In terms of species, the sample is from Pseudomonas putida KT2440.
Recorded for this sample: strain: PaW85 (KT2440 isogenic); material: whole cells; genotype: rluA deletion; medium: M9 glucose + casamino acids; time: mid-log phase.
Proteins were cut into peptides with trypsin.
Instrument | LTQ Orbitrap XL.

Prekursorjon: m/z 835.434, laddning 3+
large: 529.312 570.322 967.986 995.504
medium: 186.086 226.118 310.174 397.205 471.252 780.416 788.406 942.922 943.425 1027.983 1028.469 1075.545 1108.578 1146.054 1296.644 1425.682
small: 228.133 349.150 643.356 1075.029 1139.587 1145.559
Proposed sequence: LNKDVPIADIEGMISQHNPWVK
Match confidence: tentative
Alternatives: LNKDVPLADIEGMISQHNPWVK (tentative)
Precursor neutral mass: 2503.280 Da
Peak annotations for the first candidate: b2 (228.133) | internal PIAD (397.205) | b4 (471.252) | y4 (529.312) | b5 (570.322) | y5 (643.356) | y6 (780.416) | y17(2+) (967.986) | y8 (995.504) | y19(2+) (1075.029) | y9 (1108.578) | y11 (1296.644) | y12 (1425.682)